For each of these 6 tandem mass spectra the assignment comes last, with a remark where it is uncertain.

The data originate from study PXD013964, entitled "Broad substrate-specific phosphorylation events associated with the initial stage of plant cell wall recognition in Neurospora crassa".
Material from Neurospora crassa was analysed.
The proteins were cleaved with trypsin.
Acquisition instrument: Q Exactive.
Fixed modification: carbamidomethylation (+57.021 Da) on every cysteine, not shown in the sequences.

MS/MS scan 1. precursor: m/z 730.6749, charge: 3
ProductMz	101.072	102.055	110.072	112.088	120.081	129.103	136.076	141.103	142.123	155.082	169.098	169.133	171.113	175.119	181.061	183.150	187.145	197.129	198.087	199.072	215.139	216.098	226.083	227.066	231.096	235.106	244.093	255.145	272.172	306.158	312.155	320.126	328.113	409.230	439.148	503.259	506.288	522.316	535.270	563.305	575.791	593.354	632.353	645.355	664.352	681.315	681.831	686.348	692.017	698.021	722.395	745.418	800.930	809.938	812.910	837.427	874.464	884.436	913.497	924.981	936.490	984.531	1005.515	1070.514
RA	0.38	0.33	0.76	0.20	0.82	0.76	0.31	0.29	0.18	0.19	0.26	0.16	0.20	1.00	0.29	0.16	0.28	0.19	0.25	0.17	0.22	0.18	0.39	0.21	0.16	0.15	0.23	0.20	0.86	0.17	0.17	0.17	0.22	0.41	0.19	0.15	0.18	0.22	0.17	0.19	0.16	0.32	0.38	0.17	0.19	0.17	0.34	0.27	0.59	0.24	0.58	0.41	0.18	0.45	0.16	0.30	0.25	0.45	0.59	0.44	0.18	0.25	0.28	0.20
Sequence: QDTEETVRKS[+79.9663]VDEALHPR
ID confidence: confident, 98%
Ion assignments:
101.072: a1
102.055: E immonium
110.072: H immonium
112.088: R-NH3 immonium
175.119: y1
216.098: a2
226.083: b2-H2O
227.066: b2-NH3
231.096: TE internal
244.093: b2
255.145: y2-NH3
272.172: y2
328.113: b3-NH3
409.230: y3
503.259: y9-H3PO4++
522.316: y4
535.270: b9-H2O++
593.354: y5
645.355: y11-H3PO4++
698.021: precursor-H3PO4+++
722.395: y6
745.418: y13-H3PO4++
809.938: y14-H3PO4++
837.427: y7
874.464: y15-H3PO4++
924.981: y16-H3PO4++
936.490: y8
1005.515: y9-H3PO4
1070.514: b9-NH3

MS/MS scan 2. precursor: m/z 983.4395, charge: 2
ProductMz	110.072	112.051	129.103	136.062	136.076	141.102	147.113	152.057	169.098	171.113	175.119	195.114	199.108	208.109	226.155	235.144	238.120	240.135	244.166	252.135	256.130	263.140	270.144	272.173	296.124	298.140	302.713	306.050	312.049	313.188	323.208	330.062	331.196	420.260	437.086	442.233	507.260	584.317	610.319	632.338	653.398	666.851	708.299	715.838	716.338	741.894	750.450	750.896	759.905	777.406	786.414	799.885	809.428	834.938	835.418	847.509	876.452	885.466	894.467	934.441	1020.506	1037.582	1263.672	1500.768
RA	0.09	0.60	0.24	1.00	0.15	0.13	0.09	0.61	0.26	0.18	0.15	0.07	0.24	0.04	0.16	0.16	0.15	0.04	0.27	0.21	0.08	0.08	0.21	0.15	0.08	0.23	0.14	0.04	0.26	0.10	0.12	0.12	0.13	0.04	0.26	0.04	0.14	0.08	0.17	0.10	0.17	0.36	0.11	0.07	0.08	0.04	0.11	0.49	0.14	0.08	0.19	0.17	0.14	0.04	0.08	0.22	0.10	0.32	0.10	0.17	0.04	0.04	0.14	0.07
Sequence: TPAPAS[+79.9663]PEASRIPAES[+79.9663]PK
ID confidence: probable, 95%
Ion assignments:
129.103: y1-H2O
147.113: y1
171.113: a2
199.108: b2
226.155: y2-H2O
240.135: APA internal
244.166: y2
252.135: b3-H2O
270.144: b3
298.140: PEA internal
313.188: y3-H3PO4
442.233: y4-H3PO4
507.260: b6-H3PO4
610.319: y6-H3PO4
632.338: y12-H3PO4++
708.299: y6
715.838: y13-H3PO4++
716.338: y13-H3PO4++ isotope
799.885: y15-H3PO4++
1037.582: y10-H3PO4
1263.672: y12-H3PO4

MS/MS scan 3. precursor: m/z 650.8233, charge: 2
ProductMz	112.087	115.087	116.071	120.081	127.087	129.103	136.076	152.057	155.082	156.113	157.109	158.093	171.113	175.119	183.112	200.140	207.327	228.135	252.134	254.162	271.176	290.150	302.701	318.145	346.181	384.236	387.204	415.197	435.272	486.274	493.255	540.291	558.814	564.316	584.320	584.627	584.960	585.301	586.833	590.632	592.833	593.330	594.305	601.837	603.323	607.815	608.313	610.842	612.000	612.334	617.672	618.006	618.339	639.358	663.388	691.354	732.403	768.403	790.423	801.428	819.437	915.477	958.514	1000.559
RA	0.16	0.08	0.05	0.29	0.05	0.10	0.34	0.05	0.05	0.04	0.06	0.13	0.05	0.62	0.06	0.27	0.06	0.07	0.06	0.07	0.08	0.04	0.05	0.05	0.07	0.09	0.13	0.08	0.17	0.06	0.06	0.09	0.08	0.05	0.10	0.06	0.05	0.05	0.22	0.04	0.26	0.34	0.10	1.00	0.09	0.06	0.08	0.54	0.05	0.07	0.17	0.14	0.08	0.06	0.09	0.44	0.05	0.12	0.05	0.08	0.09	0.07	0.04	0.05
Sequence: NIRSS[+79.9663]VEFLR
ID confidence: likely, 75%
Also possible: NIRS[+79.9663]SVEFLR (unlikely, 20%)
Ion assignments under the best match:
112.087: R-NH3 immonium
120.081: F immonium
157.109: y1-H2O
158.093: y1-NH3
175.119: y1
200.140: a2
228.135: b2
271.176: y2-NH3
384.236: b3
435.272: y3
540.291: b5-H3PO4
564.316: y4
601.837: precursor-H3PO4++
639.358: b6-H3PO4
663.388: y5
732.403: y6-H3PO4
768.403: b7-H3PO4
819.437: y7-H3PO4
915.477: b8-H3PO4

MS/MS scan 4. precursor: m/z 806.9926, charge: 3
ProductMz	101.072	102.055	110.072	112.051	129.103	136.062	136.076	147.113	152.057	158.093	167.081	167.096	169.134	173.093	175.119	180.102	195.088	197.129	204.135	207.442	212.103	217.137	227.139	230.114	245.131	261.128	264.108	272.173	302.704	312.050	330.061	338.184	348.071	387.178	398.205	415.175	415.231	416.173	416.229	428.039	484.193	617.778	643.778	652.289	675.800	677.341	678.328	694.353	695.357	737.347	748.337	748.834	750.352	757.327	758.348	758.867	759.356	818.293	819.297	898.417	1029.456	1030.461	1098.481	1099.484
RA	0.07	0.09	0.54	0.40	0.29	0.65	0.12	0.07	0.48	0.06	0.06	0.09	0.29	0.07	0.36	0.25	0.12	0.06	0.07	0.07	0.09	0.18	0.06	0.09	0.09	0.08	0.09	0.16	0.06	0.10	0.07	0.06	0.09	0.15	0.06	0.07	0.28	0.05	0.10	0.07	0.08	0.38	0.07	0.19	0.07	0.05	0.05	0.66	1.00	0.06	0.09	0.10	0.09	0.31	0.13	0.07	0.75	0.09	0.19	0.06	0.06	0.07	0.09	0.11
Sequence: LMAATQEES[+79.9663]DEEM[+15.9949]EDAKPNGK
ID confidence: unlikely, 30%
Also possible: LMAAT[+79.9663]QEESDEEM[+15.9949]EDAKPNGK (unlikely, 25%)
Ion assignments under the best match:
101.072: Q immonium
102.055: E immonium
129.103: y1-H2O
147.113: y1
204.135: y2
217.137: a2
245.131: b2
398.205: y4-NH3
415.231: y4

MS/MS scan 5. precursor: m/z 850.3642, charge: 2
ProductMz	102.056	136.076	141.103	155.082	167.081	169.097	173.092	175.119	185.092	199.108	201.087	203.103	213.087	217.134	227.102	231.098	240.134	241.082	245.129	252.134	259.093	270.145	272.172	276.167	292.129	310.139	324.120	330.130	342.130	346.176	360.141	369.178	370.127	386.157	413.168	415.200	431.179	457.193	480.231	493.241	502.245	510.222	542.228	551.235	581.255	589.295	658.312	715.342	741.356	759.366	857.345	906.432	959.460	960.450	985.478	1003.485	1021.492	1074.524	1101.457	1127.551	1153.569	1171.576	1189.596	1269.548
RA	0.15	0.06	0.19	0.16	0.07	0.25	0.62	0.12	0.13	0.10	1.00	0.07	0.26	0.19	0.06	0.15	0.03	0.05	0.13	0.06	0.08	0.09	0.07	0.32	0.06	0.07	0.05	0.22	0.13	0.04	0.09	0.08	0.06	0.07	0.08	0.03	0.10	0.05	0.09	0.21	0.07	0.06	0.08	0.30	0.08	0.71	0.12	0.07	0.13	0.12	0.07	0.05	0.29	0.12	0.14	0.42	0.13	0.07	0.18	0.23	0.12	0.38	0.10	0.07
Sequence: AEETPAPFTS[+79.9663]PSETR
ID confidence: probable, 95%
Ion assignments:
102.056: E immonium
141.103: PA-CO internal
167.081: PS-H2O internal
169.097: PA internal
173.092: a2
175.119: y1
185.092: PS internal
199.108: TP internal
201.087: b2
203.103: ET-CO internal
213.087: ET-H2O internal
217.134: PF-CO internal
231.098: ET internal
241.082: EE-H2O internal
245.129: PF internal
252.134: TPA-H2O internal
259.093: EE internal
270.145: TPA internal
276.167: y2
330.130: b3
342.130: EET-H2O internal
346.176: PFT internal
360.141: EET internal
413.168: b4-H2O
431.179: b4
457.193: EETP internal
502.245: y9-H3PO4++
510.222: b5-H2O
542.228: y9-H2O++
551.235: y9++
581.255: b6-H2O
589.295: y5
658.312: y6-H3PO4
759.366: y7-H3PO4
857.345: y7
906.432: y8-H3PO4
1003.485: y9-H3PO4
1074.524: y10-H3PO4
1101.457: y9
1171.576: y11-H3PO4
1269.548: y11

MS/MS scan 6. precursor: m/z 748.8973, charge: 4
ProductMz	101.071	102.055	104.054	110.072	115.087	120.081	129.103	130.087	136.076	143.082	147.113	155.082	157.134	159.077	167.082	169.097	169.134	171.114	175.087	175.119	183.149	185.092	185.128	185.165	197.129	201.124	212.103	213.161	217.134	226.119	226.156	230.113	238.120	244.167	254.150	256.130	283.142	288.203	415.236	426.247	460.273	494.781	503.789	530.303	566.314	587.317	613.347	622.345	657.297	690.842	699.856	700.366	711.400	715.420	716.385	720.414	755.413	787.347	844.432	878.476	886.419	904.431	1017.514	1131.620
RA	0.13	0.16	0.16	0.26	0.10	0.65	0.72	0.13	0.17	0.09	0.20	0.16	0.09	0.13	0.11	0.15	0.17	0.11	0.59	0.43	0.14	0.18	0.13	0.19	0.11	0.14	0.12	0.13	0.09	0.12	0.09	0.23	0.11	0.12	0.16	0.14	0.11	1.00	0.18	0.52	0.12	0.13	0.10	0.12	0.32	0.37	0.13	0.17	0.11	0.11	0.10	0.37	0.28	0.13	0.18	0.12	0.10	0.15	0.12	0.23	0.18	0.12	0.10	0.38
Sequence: RSS[+79.9663]IPPSVLSATTAIAAGTPGVYKPSDLR
ID confidence: possible, 55%
Also possible: RS[+79.9663]SIPPSVLSATTAIAAGTPGVYKPSDLR (unlikely, 30%)
Ion assignments under the best match:
136.076: Y immonium
175.119: y1
212.103: AGT-H2O internal
230.113: AGT internal
238.120: GTP-H2O internal
254.150: PGV internal
256.130: GTP internal
288.203: y2
426.247: b4-H3PO4
460.273: b9-H3PO4++
503.789: b10-H3PO4++
566.314: y10++
587.317: y5
716.385: y14++
787.347: b7-H2O
878.476: y7
886.419: b8-H2O
904.431: b8
1017.514: b9
1131.620: y10